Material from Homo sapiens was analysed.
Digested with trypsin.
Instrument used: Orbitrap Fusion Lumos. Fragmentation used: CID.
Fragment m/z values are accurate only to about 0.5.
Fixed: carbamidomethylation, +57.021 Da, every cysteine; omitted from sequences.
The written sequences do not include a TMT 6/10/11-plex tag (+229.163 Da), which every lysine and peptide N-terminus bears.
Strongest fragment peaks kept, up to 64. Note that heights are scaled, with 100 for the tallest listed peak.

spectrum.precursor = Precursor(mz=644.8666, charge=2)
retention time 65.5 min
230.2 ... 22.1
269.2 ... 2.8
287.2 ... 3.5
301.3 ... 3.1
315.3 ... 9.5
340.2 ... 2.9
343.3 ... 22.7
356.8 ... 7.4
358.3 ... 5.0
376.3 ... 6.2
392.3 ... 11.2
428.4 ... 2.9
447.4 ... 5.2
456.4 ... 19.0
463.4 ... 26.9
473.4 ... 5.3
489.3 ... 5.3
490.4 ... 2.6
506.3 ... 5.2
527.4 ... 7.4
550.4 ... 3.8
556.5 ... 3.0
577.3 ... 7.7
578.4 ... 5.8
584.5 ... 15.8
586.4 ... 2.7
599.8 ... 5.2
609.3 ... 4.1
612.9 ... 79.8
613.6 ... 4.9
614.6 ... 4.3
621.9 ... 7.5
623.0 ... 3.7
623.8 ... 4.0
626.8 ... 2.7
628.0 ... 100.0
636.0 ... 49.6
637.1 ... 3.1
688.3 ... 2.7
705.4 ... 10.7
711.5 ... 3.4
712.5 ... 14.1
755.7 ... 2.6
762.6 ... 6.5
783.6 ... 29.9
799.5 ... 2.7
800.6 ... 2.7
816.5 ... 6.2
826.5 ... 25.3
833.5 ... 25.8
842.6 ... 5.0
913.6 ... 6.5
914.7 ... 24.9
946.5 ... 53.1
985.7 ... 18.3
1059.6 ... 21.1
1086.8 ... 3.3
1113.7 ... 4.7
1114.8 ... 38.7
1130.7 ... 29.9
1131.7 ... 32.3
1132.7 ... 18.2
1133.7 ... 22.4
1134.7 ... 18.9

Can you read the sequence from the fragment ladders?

Neutral precursor mass: 1287.719 Da, from m/z 644.8666 at charge 2+.

The y series is read from the C-terminus and starts from water plus a proton (19.018):
y ion 506.3: +487.3 = an unassigned stretch
y ion 577.3: +71.0 = A
y ion 705.4: +128.1 = Q
y ion 833.5: +128.1 = Q
y ion 946.5: +113.0 = L/I
Step from the final y ion to the whole peptide (MH+): 342.2 = L/I with the terminal +229.16

b series read N-terminus first; origin at a proton (1.007):
b1 343.3: +342.3 = L/I with the terminal +229.16
b2 456.4: +113.1 = L/I
b3 584.5: +128.1 = Q
b4 712.5: +128.0 = Q
b5 783.6: +71.1 = A
b6 914.7: +131.1 = M
b7 985.7: +71.0 = A
b8 1114.8: +129.1 = E
Remaining mass between the last b ion and MH+ - H2O: 155.9 = R

With a calculated mass of 1287.717 Da, LLQQAMAER is the matched peptide. The steps do not tell L from I, so the letters chosen there are not shown by the ladders.

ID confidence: 0.99
Interpreted peaks: 946.5 = y(8), 636.0 = p-18(2+), 1114.8 = b(8), 783.6 = b(5), 833.5 = y(7), 914.7 = b(6), 343.3 = b(1), 456.4 = b(2), 985.7 = b(7), 584.5 = b(3), 712.5 = b(4), 705.4 = y(6), 315.3 = a(1), 577.3 = y(5), 816.5 = y(7)-17, 489.3 = y(4)-17, 506.3 = y(4), 358.3 = y(3)-17, 287.2 = y(2)-17, 556.5 = a(3), 428.4 = a(2), 688.3 = y(6)-17